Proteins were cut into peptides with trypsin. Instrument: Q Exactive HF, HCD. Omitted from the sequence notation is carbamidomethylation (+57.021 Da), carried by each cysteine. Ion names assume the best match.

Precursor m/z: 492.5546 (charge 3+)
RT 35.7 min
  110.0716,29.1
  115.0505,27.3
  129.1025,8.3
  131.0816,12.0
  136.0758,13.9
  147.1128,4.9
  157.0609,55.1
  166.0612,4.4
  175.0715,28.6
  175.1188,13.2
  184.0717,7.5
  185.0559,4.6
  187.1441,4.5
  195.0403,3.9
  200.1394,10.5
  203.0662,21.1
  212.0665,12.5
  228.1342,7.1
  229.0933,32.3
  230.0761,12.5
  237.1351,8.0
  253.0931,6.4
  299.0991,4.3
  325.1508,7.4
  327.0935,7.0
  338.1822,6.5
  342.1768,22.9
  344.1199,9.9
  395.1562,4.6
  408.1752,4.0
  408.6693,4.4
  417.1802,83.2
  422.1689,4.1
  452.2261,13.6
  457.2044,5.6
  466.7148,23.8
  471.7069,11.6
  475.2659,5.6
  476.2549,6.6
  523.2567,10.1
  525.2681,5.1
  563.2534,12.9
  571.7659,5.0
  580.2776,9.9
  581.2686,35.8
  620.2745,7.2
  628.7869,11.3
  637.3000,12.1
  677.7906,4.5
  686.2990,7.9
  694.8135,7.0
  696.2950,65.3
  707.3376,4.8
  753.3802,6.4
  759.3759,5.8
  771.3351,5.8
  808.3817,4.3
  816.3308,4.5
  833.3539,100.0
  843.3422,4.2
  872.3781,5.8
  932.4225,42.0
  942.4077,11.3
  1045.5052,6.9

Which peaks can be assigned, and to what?
* 175.1188 = y1 +R
* 338.1822 = y2 +Y
* 452.2261 = y3 +N
* 581.2686 = y4 +E
* 696.2950 = y5 +D
* 833.3539 = y6 +H
* 417.1802 = y6^2
* 932.4225 = y7 +V
* 466.7148 = y7^2
* 1045.5052 = y8 +L
* 523.2567 = y8^2
* 580.2776 = y9^2 +N
* 637.3000 = y10^2 +N
* 694.8135 = y11^2 +D
* 203.0662 = b2 +SD
* 563.2534 = y4-18
* 816.3308 = y6-17
* 408.1752 = y6-18^2
* 408.6693 = y6-17^2
* 571.7659 = y9-17^2
* 628.7869 = y10-17^2
* 686.2990 = y11-17^2
* 185.0559 = b2-18
* 299.0991 = b3-18
* 175.0715 = a2
* 200.1394 = int(NL-28)
* 228.1342 = int(NL)
* 229.0933 = int(NN)
* 230.0761 = int(DN)
* 237.1351 = int(VH)
* 253.0931 = int(HD)
* 342.1768 = int(NNL)
* 344.1199 = int(DNN)
* 457.2044 = int(DNNL)
* 110.0716 = immonium H
* 136.0758 = immonium Y

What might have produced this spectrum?
* SDNNLVHDENYR	firm

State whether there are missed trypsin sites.
None present.

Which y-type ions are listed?
y1, y2, y3, y4, y5, y6, y7, y8, y9, y10 and y11.

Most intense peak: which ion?
The peak at m/z 833.3539 is the ion y6, which here means the last 6 residues (HDENYR), charge 1+.